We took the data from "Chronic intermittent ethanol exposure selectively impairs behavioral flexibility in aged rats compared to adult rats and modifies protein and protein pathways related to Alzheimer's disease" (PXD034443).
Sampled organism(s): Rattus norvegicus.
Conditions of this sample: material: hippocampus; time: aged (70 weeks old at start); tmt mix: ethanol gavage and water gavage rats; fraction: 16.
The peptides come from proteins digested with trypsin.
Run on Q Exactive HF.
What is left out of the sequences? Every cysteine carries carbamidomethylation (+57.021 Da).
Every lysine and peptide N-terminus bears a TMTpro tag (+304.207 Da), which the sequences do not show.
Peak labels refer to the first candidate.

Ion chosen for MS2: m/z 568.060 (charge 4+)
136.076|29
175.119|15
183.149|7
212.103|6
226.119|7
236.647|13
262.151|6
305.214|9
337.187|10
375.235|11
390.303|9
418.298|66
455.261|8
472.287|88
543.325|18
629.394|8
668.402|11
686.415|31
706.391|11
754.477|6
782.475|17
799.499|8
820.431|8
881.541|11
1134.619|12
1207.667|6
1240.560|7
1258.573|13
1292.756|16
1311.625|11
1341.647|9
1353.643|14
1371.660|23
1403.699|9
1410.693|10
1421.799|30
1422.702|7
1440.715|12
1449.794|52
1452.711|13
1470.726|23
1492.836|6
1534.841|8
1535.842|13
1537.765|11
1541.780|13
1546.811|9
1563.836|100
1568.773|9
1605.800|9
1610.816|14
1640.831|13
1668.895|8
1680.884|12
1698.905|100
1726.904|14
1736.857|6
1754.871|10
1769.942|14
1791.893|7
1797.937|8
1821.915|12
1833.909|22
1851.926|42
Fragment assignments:
* 175.12 = y1
* 262.15 = y2
* 375.24 = y3
* 472.29 = y4
* 236.65 = y4++
* 543.33 = y5
* 706.39 = y6
* 820.43 = y7
* 1258.57 = y11
* 1371.66 = y12
* 1470.73 = y13
* 1640.83 = y15
* 1754.87 = y16
* 1851.93 = y17
* 418.30 = b1
* 629.39 = b3
* 686.42 = b4
* 799.50 = b5
* 1449.79 = b11
* 1563.84 = b12
* 1726.90 = b13
* 1797.94 = b14
* 455.26 = y4-NH3
* 1240.56 = y11-H2O
* 1353.64 = y12-H2O
* 1452.71 = y13-H2O
* 1736.86 = y16-H2O
* 1833.91 = y17-H2O
* 668.40 = b4-H2O
* 782.48 = b5-NH3
* 881.54 = b6-NH3
* 1546.81 = b12-NH3
* 390.30 = a1
* 1421.80 = a11
* 1535.84 = a12
* 1698.91 = a13
* 1769.94 = a14
* 212.10 = int. PN
* 136.08 = imm Y
* 305.21 = tag ion
Best hit: LPNGLVIASLENYAPLSR, carrying a calcium ion in place of two protons (+37.947 Da) at an undetermined site
Match confidence: 90%
Organism: Rattus norvegicus | Precursor neutral mass: 2268.211 Da